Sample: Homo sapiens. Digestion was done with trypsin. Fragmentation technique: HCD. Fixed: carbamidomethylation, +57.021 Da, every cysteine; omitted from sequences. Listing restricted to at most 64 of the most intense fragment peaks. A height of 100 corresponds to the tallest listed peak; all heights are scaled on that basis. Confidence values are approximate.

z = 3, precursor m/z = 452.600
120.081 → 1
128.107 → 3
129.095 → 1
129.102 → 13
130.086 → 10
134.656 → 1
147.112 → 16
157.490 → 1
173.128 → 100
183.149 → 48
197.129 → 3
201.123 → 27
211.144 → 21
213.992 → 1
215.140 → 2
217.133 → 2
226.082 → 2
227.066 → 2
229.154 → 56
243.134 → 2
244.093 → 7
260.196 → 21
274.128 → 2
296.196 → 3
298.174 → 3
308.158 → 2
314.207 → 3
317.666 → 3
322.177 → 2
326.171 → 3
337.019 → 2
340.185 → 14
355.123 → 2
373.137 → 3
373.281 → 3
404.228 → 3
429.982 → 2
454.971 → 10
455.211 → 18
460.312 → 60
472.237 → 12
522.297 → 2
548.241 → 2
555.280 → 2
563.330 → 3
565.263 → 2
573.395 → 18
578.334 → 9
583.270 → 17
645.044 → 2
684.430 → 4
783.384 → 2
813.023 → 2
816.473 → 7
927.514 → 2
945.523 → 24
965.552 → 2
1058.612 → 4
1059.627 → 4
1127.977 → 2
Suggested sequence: SLPIEDQISLLK (near certain)
PTMs: none; Chemical formula: C61H106N14O20; Calculated mass: 1354.7708 Da; Backbone bonds with an ion: 9 of 11; Protein: Nuclear receptor subfamily 1 group I member 3 (NR1I3, Q14994); Protein positions: 184-195; Residues the ladder does not order: S1-L2, D6-Q7
Peak assignments: 173.128 (a2), 460.312 (y4), 183.149 (LP-CO internal), 201.123 (b2), 945.523 (y8), 260.196 (y2), 211.144 (LP internal), 573.395 (y5), 455.211 (PIED internal), 583.270 (PIEDQ internal), 147.112 (y1), 340.185 (PIE internal), 129.102 (y1-H2O), 130.086 (y1-NH3), 578.334 (y10²⁺), 244.093 (DQ internal), 816.473 (y7), 684.430 (y6-NH3), 1058.612 (y9), 373.281 (y3), 373.137 (EDQ internal), 298.174 (b3), 296.196 (ISL-H2O internal), 314.207 (ISL internal), 322.177 (PIE-H2O internal), 783.384 (b7), 927.514 (y8-H2O), 243.134 (IE internal), 522.297 (b5-H2O), 355.123 (EDQ-H2O internal), 215.140 (IE-CO internal)